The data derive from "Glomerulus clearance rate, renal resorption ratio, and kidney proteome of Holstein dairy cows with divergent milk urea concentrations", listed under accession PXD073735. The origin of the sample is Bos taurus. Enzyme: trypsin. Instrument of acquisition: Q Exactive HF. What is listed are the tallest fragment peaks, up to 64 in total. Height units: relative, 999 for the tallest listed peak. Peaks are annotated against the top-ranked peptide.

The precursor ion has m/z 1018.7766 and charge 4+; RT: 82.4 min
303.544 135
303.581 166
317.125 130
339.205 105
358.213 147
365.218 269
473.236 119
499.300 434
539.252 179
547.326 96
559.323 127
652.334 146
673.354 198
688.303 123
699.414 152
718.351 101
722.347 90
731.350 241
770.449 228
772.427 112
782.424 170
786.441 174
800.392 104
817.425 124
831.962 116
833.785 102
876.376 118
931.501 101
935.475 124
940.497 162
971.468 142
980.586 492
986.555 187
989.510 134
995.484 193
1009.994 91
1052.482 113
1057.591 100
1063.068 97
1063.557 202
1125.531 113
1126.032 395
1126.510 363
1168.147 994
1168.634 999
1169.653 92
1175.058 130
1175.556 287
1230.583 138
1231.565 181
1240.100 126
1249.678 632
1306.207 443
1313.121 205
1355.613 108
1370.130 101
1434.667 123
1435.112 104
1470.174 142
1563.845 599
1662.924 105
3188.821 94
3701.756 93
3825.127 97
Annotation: 499.300 y5, 699.414 y7 +SL, 770.449 y8 +A, 980.586 y10 +PI, 1563.845 y15, 782.424 y15^2+, 1662.924 y16 +V, 831.962 y16^2+, 1063.068 y20^2+, 1168.147 y22^2+ +PI, 1249.678 y23^2+ +Y, 1306.207 y24^2+ +I, 317.125 b2 +NW[Oxidation], 688.303 b6, 876.376 b8 +TS, 971.468 b9-18, 339.205 internal-QPI, 358.213 internal-PIF, 673.354 internal-PIFVTD
Best candidate: NW[Oxidation]QTAATSLSASNLIYPIFVTDVPDDKQPIASLPGVAR (40%)